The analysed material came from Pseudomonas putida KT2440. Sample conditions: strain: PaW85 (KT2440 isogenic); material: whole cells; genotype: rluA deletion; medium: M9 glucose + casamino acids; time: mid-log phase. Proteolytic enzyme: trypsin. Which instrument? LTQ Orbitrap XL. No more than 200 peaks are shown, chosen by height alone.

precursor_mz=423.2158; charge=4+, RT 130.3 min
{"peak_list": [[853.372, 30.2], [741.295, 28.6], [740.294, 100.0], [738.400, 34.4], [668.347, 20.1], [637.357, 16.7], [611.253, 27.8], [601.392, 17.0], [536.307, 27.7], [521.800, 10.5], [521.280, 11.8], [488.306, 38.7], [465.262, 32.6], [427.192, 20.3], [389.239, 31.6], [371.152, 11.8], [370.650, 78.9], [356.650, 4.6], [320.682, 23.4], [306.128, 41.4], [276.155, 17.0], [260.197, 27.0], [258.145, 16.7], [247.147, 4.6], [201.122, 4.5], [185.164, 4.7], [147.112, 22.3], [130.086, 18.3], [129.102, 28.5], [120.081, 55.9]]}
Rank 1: RHDSDELVTTFELK - 99%
PTMs: none
Calculated monoisotopic mass: 1688.8370 Da
Error: -1.7 ppm
Share of listed intensity explained: 77%
Bond coverage: 9 of 13
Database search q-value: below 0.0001
Protein match: Aconitate hydratase B (acnB, Q88KF1)
Location: 318-331
Measured neutral mass: 1688.834 Da
Order taken from the database: R1-D5
Explained peaks:
- 120.081: Imm-F
- 129.102: y1-H2O
- 130.086: y1-NH3
- 147.112: y1
- 201.122: internal VT
- 260.197: y2
- 276.155: b2-H2O
- 306.128: b5++
- 370.650: b6++
- 371.152: b6++ iso1
- 389.239: y3
- 427.192: b7++
- 536.307: y4
- 611.253: b5
- 637.357: y5
- 738.400: y6
- 740.294: b6
- 741.295: b6 iso1
- 853.372: b7
Likely also present: LGHNVFIVIEK [z=3] - y4 488.306, b5 521.280, y5 601.392, b6 668.347